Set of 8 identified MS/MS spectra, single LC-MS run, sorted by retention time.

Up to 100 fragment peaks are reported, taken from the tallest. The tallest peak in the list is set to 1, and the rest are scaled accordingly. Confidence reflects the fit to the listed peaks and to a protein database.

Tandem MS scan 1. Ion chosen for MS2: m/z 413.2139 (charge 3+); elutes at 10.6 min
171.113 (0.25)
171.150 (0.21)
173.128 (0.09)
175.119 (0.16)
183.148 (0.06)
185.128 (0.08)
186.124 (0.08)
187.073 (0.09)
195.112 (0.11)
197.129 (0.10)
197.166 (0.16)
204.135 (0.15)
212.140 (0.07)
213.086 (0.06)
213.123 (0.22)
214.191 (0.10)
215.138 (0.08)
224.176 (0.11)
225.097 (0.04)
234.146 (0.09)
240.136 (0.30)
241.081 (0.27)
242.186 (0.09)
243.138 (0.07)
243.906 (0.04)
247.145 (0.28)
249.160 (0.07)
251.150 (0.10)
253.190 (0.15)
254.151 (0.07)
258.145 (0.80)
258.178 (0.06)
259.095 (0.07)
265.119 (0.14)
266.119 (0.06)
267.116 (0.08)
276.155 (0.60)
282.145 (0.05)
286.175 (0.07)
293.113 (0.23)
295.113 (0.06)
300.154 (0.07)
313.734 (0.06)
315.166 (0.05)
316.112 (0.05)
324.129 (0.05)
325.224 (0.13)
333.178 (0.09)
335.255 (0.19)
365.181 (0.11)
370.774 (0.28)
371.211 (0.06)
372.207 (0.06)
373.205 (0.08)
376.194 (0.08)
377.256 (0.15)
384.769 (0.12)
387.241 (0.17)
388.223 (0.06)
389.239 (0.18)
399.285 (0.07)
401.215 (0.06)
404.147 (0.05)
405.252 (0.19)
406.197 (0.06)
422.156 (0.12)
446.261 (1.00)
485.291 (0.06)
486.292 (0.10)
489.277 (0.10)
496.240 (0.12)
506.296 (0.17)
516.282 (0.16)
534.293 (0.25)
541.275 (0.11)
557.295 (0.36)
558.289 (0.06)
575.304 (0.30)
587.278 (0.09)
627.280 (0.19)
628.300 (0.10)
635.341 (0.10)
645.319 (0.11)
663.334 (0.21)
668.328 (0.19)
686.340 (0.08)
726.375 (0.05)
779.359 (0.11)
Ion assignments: y2 = 276.16, y3 = 389.24, y4 = 446.26, y5 = 575.30, b2 = 242.19, b3 = 405.25, b4 = 534.29, b5 = 663.33, y2-H2O = 258.15, y5-H2O = 557.30, y6-H2O = 686.34, b2-H2O = 224.18, b3-H2O = 387.24, b3-NH3 = 388.22, b4-H2O = 516.28, b5-H2O = 645.32, a2 = 214.19, a3 = 377.26, a4 = 506.30, a5 = 635.34, internal EGL-H2O = 282.15, internal EGL = 300.15, internal EEG = 316.11, internal YEE-H2O = 404.15, internal IYE = 406.20, internal YEE = 422.16
Peptide candidates: {"KIYEEEGLEK": "confident"}
Mods: none
Molecular formula: C55H88N12O20

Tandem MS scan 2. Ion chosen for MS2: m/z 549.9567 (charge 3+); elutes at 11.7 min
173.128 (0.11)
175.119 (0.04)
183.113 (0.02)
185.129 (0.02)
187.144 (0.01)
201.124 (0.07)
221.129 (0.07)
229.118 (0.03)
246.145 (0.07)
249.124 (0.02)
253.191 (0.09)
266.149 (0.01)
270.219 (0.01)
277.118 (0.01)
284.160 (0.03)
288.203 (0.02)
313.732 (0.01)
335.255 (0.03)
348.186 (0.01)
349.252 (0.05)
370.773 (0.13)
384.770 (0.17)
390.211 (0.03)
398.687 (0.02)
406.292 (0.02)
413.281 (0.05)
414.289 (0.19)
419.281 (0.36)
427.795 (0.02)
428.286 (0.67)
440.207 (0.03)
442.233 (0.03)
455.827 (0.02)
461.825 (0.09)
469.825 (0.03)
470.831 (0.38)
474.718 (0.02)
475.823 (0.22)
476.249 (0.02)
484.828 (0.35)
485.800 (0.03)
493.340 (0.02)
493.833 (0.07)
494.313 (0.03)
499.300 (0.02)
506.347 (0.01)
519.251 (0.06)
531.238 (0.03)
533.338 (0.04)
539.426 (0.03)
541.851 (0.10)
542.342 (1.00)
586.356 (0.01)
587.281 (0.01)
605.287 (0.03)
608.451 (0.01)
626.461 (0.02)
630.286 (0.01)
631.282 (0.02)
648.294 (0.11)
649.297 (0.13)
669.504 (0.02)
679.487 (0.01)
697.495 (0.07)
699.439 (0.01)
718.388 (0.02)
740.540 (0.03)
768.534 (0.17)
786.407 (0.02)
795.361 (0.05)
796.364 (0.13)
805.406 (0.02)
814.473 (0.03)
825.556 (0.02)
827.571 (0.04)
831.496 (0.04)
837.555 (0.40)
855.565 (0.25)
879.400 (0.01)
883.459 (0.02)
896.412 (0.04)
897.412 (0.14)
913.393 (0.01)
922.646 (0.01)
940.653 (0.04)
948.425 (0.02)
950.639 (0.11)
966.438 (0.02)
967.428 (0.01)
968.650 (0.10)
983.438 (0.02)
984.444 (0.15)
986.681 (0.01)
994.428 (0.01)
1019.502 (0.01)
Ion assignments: y4 = 348.19, y6 = 476.25, y7 = 605.29, y9 = 805.41, y11 = 1019.50, y7-H2O = 587.28
Peptide candidates: {"KSDGKIDVSIEGASGGK": "fairly confident"}
Mods: none
Molecular formula: C68H118N20O27
Likely also present: LSTFEETNR, charge 2, m/z 548.77; its peaks: y1 = 175.12, b2 = 201.12, y3 = 390.21, y4 = 519.25, y5 = 648.29, y6 = 795.36, y7 = 896.41, y8 = 983.44

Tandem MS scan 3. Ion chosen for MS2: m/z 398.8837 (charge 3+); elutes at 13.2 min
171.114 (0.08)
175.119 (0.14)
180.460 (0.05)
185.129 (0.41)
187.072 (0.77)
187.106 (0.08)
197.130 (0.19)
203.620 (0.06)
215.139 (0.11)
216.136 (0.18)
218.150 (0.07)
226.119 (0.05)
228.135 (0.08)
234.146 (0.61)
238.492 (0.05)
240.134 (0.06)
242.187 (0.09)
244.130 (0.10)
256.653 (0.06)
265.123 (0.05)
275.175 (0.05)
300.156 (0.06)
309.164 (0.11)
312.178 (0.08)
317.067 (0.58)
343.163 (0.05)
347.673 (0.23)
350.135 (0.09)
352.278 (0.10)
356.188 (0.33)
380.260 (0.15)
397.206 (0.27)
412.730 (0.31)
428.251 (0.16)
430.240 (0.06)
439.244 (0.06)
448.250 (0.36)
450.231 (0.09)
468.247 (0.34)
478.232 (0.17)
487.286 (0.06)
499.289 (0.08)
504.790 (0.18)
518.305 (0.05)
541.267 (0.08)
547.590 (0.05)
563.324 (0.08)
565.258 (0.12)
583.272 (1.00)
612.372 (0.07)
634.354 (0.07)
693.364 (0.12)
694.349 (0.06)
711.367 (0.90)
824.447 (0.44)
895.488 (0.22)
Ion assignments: y2 = 234.15, y3 = 397.21, y4 = 468.25, y5 = 583.27, y6 = 711.37, y6++ = 356.19, y7 = 824.45, y7++ = 412.73, y8 = 895.49, y8++ = 448.25, y9++ = 504.79, b2 = 187.07, b3 = 300.16, b6 = 612.37, y2-H2O = 216.14, y4-H2O = 450.23, y5-H2O = 565.26, y6-NH3++ = 347.67, y8-H2O++ = 439.24, internal LA = 185.13, internal LK = 242.19, internal KD = 244.13, internal DAY = 350.14, internal ALKD = 428.25, internal KDAY = 478.23
Peptide candidates: {"GELALKDAYSK": "confident"}
Mods: none
Molecular formula: C53H87N13O18

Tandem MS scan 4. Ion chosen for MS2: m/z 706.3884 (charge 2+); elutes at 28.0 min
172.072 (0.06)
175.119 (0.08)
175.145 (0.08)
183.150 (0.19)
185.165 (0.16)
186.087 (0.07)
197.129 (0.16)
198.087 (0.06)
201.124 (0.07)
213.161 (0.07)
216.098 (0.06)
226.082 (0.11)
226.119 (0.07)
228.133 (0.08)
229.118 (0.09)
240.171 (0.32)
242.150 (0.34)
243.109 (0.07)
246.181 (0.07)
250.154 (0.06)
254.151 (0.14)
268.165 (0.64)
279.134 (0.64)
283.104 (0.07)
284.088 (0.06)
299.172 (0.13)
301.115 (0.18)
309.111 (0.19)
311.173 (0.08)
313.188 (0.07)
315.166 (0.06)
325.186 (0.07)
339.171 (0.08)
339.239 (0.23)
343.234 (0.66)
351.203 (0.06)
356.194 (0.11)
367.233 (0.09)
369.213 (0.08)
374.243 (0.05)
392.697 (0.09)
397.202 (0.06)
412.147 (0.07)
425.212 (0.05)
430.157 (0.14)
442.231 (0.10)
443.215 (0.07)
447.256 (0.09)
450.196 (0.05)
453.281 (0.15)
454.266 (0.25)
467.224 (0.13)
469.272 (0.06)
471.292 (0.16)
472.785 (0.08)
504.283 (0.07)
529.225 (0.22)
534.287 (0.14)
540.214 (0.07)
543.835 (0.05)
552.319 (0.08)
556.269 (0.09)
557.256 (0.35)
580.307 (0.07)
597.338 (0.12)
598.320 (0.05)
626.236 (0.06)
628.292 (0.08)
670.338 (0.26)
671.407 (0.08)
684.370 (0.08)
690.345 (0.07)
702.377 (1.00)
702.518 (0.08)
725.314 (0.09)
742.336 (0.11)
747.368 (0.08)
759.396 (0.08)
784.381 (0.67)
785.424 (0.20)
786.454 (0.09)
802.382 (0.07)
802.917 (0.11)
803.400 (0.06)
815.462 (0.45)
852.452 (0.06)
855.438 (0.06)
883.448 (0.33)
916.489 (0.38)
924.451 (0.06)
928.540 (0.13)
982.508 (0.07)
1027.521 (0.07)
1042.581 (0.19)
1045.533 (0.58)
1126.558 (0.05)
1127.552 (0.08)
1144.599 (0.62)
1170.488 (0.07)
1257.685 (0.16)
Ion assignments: y2 = 246.18, y3 = 343.23, y4 = 471.29, y6 = 671.41, y8 = 916.49, y9 = 1045.53, y10 = 1144.60, y11 = 1257.69, b3 = 268.17, b4 = 367.23, y4-H2O = 453.28, y4-NH3 = 454.27, y9-H2O = 1027.52, b3-H2O = 250.15, b9-NH3 = 924.45, a3 = 240.17, a4 = 339.24, internal NSI = 315.17, internal QPV = 325.19
Peptide candidates: {"GPIVEMNSIQPVK": "fairly confident"}
Mods: none
Molecular formula: C62H106N16O19S

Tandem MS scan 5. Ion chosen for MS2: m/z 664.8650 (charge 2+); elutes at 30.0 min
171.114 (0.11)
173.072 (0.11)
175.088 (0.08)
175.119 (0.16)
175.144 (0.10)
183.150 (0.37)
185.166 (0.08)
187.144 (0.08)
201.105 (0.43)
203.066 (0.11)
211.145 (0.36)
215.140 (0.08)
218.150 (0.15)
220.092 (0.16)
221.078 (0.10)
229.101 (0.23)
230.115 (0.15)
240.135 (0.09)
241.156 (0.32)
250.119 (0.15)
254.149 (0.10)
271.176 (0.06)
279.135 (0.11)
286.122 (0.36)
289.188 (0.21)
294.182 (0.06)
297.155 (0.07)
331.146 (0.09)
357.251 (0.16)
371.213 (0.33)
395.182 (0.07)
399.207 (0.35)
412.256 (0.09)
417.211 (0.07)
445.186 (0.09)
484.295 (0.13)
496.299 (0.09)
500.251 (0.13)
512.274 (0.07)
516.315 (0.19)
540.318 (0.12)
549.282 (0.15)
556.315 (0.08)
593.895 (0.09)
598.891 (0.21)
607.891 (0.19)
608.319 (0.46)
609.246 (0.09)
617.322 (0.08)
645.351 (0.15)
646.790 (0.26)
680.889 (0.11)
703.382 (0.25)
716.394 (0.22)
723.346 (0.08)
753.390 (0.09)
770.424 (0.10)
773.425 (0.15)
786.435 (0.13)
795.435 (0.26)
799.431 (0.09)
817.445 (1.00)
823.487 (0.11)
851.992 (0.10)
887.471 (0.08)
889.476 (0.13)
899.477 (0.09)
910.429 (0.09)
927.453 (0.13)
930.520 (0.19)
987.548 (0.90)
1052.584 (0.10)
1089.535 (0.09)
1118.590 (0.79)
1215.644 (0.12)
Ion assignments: y2 = 218.15, y3 = 289.19, y5 = 516.32, y6 = 645.35, y7 = 716.39, y8 = 817.45, y9 = 930.52, y10 = 987.55, y11 = 1118.59, y12 = 1215.64, y12++ = 608.32, b2 = 211.15, b4 = 399.21, b9 = 927.45, y3-H2O = 271.18, y8-H2O = 799.43, b9-NH3 = 910.43, a2 = 183.15, a4 = 371.21, internal GI = 171.11, internal IT-CO = 187.14, internal PM-CO = 201.11, internal IT = 215.14, internal PM = 229.10, internal PMG = 286.12, internal PMGIT = 500.25
Peptide candidates: {"LPMGITAENLAAK": "confident"}
Mods: none
Molecular formula: C58H101N15O18S

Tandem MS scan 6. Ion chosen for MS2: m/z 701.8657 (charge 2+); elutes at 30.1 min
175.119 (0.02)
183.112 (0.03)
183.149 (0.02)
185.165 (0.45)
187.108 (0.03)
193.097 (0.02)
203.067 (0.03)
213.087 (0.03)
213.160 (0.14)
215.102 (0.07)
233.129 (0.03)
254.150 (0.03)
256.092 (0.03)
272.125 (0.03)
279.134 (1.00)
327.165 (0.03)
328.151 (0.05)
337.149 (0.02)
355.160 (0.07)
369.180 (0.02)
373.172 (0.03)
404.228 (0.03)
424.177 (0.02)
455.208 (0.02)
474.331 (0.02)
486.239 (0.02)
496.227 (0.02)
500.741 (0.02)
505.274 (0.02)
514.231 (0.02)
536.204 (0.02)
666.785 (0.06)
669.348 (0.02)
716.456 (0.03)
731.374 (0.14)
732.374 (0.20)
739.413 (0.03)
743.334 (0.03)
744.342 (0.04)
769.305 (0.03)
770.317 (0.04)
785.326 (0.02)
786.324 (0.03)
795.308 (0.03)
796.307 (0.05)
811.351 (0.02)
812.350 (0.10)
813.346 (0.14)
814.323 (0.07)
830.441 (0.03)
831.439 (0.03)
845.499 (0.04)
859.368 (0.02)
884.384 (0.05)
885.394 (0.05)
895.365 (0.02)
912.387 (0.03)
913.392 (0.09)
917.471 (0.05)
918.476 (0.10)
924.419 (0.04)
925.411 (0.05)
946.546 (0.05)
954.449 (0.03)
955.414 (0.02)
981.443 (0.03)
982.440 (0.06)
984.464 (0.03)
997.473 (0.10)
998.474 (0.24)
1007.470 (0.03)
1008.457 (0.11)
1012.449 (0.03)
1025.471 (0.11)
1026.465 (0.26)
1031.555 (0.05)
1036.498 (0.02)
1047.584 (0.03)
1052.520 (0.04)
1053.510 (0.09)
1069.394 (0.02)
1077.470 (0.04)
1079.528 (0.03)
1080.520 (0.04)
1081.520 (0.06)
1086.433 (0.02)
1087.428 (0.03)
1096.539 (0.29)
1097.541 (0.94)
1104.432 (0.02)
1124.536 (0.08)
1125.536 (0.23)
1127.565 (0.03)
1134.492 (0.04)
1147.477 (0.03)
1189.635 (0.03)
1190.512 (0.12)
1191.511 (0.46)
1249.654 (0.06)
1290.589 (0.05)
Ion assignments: y3 = 404.23, y4 = 505.27, y6 = 731.37, y7 = 830.44, y8 = 917.47, b2 = 215.10, b3 = 272.13, b4 = 373.17, b4-H2O = 355.16, a2 = 187.11
Peptide candidates: {"VDGTISVPETWAK": "fairly confident"}
Mods: none
Molecular formula: C63H99N15O21

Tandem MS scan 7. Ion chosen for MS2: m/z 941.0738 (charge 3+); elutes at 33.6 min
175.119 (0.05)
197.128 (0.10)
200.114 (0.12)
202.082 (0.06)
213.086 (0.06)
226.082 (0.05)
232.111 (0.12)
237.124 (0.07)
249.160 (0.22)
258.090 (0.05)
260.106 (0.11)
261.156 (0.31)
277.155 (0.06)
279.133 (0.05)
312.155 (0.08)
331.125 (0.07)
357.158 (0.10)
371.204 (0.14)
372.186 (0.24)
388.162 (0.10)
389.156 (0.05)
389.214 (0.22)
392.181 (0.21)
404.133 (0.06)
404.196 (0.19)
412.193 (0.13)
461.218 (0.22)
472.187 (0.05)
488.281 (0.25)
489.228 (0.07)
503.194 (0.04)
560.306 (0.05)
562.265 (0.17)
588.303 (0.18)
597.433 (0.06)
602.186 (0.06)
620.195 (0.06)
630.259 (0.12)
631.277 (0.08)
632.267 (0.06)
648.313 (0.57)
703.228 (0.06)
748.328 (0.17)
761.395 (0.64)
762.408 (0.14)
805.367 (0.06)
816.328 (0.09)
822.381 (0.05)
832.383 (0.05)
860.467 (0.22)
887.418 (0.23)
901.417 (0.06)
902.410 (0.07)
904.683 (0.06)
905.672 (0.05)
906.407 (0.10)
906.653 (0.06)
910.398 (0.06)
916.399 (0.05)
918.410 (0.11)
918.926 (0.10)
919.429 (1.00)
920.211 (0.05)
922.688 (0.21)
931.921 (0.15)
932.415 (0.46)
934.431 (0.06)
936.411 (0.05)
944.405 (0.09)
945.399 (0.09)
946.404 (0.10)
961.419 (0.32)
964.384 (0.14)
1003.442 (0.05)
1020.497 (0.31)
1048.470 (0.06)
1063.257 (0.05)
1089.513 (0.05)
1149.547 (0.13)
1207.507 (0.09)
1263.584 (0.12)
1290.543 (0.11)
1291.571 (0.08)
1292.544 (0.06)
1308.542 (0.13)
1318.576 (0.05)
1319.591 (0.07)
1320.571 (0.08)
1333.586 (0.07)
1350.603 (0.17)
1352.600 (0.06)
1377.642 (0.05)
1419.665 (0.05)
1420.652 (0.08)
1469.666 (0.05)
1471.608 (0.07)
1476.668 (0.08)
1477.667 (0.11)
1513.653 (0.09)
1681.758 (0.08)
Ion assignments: y2 = 261.16, y3 = 389.21, y4 = 488.28, y5 = 648.31, y6 = 761.40, y7 = 860.47, y8 = 1020.50, y9 = 1149.55, y10 = 1263.58, y11 = 1350.60, b2 = 277.16, b3 = 392.18, b4 = 489.23, b5 = 588.30, b6 = 748.33, b7 = 805.37, b8 = 906.41, b11 = 1207.51, b12 = 1308.54, b13 = 1471.61, y3-H2O = 371.20, y3-NH3 = 372.19, y5-NH3 = 631.28, y11-NH3 = 1333.59, b12-H2O = 1290.54, a2 = 249.16, a5 = 560.31, internal DPV = 312.16, internal SNE = 331.13, internal PVC[Carbamidomethyl] = 357.16, internal C[Carbamidomethyl]VQ = 388.16, internal DPVC[Carbamidomethyl] = 472.19, internal NEC[Carbamidomethyl]V = 503.19, internal PVC[Carbamidomethyl]GTD = 630.26
Peptide candidates: {"IYDPVC[Carbamidomethyl]GTDGETYSNEC[Carbamidomethyl]VLC[Carbamidomethyl]VQNK": "confident"}
Mods: carbamidomethylation on C6, carbamidomethylation on C17 and carbamidomethylation on C20
Molecular formula: C117H181N31O44S3

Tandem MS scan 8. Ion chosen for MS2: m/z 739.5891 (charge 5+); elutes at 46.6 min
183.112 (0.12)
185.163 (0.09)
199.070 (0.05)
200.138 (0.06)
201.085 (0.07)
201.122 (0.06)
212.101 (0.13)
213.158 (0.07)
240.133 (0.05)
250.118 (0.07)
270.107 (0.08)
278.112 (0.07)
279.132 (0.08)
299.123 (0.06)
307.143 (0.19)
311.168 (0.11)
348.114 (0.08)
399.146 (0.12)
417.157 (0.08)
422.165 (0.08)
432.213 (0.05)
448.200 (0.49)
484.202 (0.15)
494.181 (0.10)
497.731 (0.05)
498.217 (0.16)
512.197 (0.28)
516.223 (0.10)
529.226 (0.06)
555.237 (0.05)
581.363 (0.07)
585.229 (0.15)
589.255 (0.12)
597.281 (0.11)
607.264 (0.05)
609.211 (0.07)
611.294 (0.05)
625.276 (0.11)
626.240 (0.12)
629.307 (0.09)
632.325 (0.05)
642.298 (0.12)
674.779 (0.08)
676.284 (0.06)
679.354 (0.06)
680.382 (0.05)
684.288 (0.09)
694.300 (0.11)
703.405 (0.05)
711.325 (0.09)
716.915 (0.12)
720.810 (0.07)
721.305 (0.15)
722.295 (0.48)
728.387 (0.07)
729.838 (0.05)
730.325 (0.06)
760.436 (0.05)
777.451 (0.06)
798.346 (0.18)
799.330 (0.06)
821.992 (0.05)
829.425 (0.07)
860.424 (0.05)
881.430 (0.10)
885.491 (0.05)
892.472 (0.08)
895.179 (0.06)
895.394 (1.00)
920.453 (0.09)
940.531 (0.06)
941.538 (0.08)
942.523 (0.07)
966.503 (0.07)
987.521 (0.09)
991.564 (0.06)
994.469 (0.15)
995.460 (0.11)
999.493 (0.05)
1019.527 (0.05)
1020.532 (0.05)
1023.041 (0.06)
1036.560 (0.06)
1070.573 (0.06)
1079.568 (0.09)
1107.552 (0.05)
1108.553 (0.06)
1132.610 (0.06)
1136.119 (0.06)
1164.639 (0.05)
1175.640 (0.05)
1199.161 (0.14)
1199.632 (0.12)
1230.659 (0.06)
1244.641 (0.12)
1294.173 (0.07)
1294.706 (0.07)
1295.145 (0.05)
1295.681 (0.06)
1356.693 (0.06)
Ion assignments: y2 = 307.14, y3 = 422.17, y4 = 585.23, y5 = 684.29, y6 = 798.35, y7 = 895.39, y7++ = 448.20, y8 = 994.47, y8++ = 497.73, y9 = 1107.55, b4 = 417.16, b5 = 516.22, b6 = 629.31, b12 = 1356.69, b13++ = 728.39, b17++ = 966.50, b18++ = 1023.04, b19++ = 1079.57, b20++ = 1136.12, b21++ = 1164.64, b22++ = 1244.64, b23++ = 1294.17, b2-H2O = 199.07, b3-H2O = 270.11, b4-H2O = 399.15, b5-H2O = 498.22, b6-H2O = 611.29, b11-H2O = 1175.64, b19-H2O++ = 1070.57, internal VPN = 311.17, internal PNVYD = 589.26, internal PEHILL = 703.41, y9 isotope = 1108.55
Peptide candidates: {"ESAEVIEKPPIYVLPEHILLGC[Carbamidomethyl]VIVPNVYDC[Carbamidomethyl]K": "confident"}
Mods: carbamidomethylation on C22 and carbamidomethylation on C31
Molecular formula: C169H269N39O49S2

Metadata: Sample species: Mustela nigripes. Semen pellets lysed in RIPA buffer with protease/phosphatase inhibitors; S-Trap tryptic digestion; C18 nanoLC (60 min) on Orbitrap Exploris 480, data-dependent top-30 HCD acquisition; label-free quantification with MSFragger/IonQuant. Conditions of this sample: material: semen (pooled by diet group); method: C18 nanoLC 60 min, Orbitrap Exploris 480, data-dependent acquisition. The sample was digested using trypsin.